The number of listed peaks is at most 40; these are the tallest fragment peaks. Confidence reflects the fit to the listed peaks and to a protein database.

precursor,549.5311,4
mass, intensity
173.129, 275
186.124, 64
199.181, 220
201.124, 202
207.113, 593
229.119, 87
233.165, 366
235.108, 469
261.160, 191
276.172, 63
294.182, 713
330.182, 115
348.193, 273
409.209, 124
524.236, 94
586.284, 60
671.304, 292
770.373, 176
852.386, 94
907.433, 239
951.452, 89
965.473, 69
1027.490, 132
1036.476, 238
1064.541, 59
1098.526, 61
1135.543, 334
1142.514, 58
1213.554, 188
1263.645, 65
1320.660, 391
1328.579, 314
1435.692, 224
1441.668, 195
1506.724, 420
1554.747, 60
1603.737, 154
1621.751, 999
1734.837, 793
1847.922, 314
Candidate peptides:
- ISFLIDADGKVEHVFDDFK (prob. 99%)
PTMs: none; Formula: C102H151N23O31; Precursor error: +0.3 ppm; Share of listed intensity explained: 84%; Bonds covered: 16 of 18; Residues the ladder does not order: I1-S2, F18-K19
Assigned peaks:
ion	m/z
a2+	173.13
GK internal	186.12
b2+	201.12
SF-CO internal	207.11
ID internal	229.12
FL-CO internal	233.17
SF internal	235.11
FL internal	261.16
y2-H2O+	276.17
y2+	294.18
b3-H2O+	330.18
b3+	348.19
y3+	409.21
y4+	524.24
y5+	671.30
y6+	770.37
y7+	907.43
y8+	1036.48
y9+	1135.54
y10+	1263.65
y11+	1320.66
y12+	1435.69
y13+	1506.72
y14-H2O+	1603.74
y14+	1621.75
y15+	1734.84
y16+	1847.92

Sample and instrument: Sample organism: Enterobacter cloacae. Conditions of this sample: strain: ATCC 23355; material: cell lysate; extract: streptavidin enrichment of click-labelled proteins. Digestion of the proteins employed trypsin. Analysis was carried out on Q Exactive Plus. The peak lists were processed by MaxQuant, which moves fragments of known charge to their 1+ m/z.